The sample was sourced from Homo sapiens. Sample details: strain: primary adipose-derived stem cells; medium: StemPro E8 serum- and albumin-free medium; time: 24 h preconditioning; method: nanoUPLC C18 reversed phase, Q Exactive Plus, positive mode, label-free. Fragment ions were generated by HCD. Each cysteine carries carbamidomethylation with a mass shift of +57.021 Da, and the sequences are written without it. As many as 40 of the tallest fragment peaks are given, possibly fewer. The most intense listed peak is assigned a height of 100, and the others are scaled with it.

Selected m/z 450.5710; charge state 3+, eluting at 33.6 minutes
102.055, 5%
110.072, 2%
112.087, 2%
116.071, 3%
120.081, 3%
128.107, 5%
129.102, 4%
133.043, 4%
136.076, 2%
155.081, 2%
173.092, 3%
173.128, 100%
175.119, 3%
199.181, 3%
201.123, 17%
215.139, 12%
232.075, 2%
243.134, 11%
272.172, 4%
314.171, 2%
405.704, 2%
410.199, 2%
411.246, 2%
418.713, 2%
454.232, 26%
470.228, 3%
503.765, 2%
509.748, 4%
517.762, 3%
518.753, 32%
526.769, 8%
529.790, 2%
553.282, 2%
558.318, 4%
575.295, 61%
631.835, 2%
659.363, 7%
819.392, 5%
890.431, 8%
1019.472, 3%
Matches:
1) SLLEACTFRRP, 99%
PTMs: only the fixed ones
Formula: C58H96N18O17S
Share of listed intensity explained: 88%
Cleavages seen: 7 of 10
Organism: Homo sapiens
Observed mass: 1348.691 Da
Identified fragments: [(173.13, "a2"), (575.30, "y9++"), (518.75, "y8++"), (454.23, "y7++"), (201.12, "b2"), (215.14, "internal LE-CO"), (243.13, "internal LE"), (890.43, "y7-NH3"), (659.36, "y5-NH3"), (819.39, "y6-NH3"), (102.06, "imm. E"), (558.32, "y4-NH3"), (133.04, "imm. C(cam)"), (509.75, "y8-H2O++"), (272.17, "y2"), (1019.47, "y8-NH3"), (116.07, "y1"), (120.08, "imm. F"), (411.25, "y3-NH3"), (631.84, "y10++"), (314.17, "internal LEA"), (112.09, "imm. R-NH3"), (410.20, "y6-NH3++"), (232.08, "internal AC"), (418.71, "y6++")]